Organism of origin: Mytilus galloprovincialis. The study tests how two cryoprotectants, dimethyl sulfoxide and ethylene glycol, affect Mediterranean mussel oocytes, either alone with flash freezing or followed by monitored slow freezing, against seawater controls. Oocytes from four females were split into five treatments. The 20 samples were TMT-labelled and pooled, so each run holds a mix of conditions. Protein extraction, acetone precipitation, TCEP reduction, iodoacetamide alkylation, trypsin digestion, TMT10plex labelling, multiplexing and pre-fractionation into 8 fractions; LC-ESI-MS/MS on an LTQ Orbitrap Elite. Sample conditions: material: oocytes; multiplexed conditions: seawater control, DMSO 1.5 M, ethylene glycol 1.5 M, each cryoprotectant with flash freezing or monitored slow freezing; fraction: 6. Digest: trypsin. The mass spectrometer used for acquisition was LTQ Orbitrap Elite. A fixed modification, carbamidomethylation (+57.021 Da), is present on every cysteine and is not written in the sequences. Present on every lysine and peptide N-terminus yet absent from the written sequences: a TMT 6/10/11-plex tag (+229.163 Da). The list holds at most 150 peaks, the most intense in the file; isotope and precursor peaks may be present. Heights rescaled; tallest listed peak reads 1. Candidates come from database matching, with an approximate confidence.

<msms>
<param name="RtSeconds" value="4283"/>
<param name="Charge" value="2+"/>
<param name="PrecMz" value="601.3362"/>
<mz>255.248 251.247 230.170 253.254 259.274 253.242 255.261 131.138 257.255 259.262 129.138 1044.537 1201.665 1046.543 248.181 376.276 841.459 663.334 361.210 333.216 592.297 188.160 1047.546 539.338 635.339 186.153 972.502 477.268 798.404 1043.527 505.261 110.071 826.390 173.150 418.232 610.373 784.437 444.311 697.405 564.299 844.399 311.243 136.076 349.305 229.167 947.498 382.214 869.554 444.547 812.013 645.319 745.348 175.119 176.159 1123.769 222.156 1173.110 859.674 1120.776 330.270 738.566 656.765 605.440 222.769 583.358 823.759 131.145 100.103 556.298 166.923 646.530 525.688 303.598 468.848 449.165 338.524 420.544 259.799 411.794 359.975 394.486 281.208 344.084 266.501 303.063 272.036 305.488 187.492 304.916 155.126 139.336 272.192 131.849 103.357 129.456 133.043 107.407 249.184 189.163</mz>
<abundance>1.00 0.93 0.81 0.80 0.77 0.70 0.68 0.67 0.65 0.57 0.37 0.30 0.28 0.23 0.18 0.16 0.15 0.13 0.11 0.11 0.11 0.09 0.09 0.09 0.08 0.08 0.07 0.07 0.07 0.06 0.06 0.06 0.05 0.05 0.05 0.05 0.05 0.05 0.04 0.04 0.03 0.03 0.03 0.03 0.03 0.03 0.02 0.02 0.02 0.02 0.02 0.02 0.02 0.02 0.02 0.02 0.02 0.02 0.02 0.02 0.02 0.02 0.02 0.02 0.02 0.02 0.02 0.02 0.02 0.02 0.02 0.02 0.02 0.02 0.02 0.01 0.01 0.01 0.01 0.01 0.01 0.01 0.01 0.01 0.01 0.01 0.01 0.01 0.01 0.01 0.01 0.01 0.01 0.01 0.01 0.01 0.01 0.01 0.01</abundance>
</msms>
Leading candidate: MGSSAYK
P(correct): 85%
Modified residues: only the fixed ones; Chemical formula: C47[13C]8H90N10[15N]2O15S; Theoretical neutral mass: 1200.6578 Da; Precursor error: +0.0 ppm; Backbone bonds with an ion: 6 of 6; Observed mass: 1200.658 Da
Labelled peaks: 230.170 (whole tag), 131.138 (tag reporter), 129.138 (tag reporter), 1201.665 (precursor), 376.276 (y1), 841.459 (y6), 663.334 (b5), 361.210 (b1), 333.216 (a1), 592.297 (b4), 539.338 (y2), 635.339 (a5), 477.268 (a3), 798.404 (a6), 505.261 (b3), 826.390 (b6), 418.232 (b2), 610.373 (y3), 784.437 (y5), 697.405 (y4), 564.299 (a4), 136.076 (Y immonium), 645.319 (b5-H2O), 131.145 (tag reporter)